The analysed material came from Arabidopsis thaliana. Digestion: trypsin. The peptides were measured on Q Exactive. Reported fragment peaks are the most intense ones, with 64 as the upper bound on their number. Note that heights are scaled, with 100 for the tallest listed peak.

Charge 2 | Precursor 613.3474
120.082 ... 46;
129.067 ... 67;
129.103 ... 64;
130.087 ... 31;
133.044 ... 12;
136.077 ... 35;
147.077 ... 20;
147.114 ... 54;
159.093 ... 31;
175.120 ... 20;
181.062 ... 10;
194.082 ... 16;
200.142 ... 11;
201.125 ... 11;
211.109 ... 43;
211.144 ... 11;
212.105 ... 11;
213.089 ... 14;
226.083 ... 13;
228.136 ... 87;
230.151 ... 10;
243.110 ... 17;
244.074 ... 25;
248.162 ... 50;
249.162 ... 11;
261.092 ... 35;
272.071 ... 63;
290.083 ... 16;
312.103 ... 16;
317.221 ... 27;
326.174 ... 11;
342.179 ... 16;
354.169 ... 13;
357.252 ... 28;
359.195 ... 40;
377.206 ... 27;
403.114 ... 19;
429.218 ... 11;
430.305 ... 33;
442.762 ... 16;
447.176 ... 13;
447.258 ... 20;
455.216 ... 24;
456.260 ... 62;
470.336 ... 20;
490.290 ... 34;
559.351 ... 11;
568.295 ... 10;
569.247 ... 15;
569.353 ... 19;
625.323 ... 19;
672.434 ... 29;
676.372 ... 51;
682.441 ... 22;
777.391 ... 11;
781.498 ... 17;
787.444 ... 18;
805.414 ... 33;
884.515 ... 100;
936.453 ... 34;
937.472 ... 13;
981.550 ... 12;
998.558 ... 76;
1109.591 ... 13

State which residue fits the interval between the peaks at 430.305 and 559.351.
The step is 129.046; glutamate (E) has residue mass 129.043 and matches it.

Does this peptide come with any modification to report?
No, nothing to report.

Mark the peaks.
y1 147.11
y3 317.22
y4 430.31
y5 559.35
y6 672.43
y8 884.52
y8(2+) 442.76
y9 998.56
b2 228.14
b3 342.18
y1-H2O 129.10
y1-NH3 130.09
y10-NH3 1109.59
b2-NH3 211.11
a2 200.14
internal PDL 326.17
internal PDLE 455.22
internal PDLEIG 625.32

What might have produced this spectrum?
VQNPDLEIGIK
Match confidence: 0.99
Runners-up: none

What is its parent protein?
UDP-glycosyltransferase 73B4 (UGT73B4, Q7Y232), residues 57 to 67 (not unique: other genes encoding it, 1).